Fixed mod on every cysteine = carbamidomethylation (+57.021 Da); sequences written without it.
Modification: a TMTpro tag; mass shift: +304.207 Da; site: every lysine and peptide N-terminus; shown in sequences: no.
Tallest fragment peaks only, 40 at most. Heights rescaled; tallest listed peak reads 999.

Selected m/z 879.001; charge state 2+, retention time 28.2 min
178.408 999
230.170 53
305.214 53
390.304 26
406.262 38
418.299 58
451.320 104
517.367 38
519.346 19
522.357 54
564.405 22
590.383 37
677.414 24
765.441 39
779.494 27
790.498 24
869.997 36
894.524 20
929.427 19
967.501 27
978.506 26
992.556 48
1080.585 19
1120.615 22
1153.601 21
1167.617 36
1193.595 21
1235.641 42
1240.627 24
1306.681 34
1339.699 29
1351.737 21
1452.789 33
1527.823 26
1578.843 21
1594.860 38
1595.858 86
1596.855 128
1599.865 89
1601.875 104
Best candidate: IVSGSDDNTLK
Chance of being right: 99%
Modifications: only the fixed ones
Formula: C63[13C]14H131N15[15N]4O26
Bond coverage: 7 of 10
Taxon: Homo sapiens
Marked peaks:
intact tag	305.21
a1+	390.30
b1+	418.30
y1+	451.32
b2+	517.37
y2+	564.41
y4+	779.49
p-H2O++	870.00
y5+	894.52
b7+	978.51
y8+	1153.60
b9+	1193.60
y9+	1240.63
b10+	1306.68
y10+	1339.70

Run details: Species: Homo sapiens. Recorded for this sample: strain: HCT116; material: cell lysate; extract: soluble fraction after 48-58 °C heat gradient; multiplexed treatments: water control, O-acetyl-ADP-ribose, ADP-ribose, nicotinamide, NAD, AMP (1 mM each). The protease here was trypsin. Note that the data were acquired on Orbitrap Fusion Lumos with HCD fragmentation.